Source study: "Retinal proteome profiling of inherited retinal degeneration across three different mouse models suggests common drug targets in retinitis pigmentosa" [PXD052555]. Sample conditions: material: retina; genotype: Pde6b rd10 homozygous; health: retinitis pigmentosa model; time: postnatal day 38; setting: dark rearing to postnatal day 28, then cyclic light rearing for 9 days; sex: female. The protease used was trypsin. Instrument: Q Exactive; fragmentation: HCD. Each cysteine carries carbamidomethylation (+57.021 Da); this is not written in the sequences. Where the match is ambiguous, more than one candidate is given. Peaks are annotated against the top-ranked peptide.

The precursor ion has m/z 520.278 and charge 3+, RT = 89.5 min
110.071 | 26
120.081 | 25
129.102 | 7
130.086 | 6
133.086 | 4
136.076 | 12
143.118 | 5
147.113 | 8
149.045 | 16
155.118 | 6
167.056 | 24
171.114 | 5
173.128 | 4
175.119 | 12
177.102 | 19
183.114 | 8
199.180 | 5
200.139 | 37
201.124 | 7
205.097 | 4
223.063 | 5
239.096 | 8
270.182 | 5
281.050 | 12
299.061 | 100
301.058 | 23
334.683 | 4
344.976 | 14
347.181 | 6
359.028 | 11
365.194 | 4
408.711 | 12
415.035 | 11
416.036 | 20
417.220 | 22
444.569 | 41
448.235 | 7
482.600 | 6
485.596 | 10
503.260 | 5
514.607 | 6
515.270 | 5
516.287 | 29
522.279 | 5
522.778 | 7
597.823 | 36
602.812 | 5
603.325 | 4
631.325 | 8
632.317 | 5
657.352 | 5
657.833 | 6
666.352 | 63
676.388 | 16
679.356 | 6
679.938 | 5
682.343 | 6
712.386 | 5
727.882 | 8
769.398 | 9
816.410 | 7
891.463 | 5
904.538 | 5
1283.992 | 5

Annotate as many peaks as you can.
110.071  imm. H
120.081  imm. F
175.119  y1
200.139  a2
334.683  b5²⁺
347.181  b3-H2O
365.194  b3
417.220  y4
444.569  y11³⁺
514.607  prec-NH3³⁺
516.287  y5
522.279  b8²⁺
597.823  y10²⁺
631.325  y6
657.352  y11-H2O²⁺
657.833  y11-NH3²⁺
666.352  y11²⁺
891.463  y8

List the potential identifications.
NLHFRLFDVGGQR
Confidence: 99%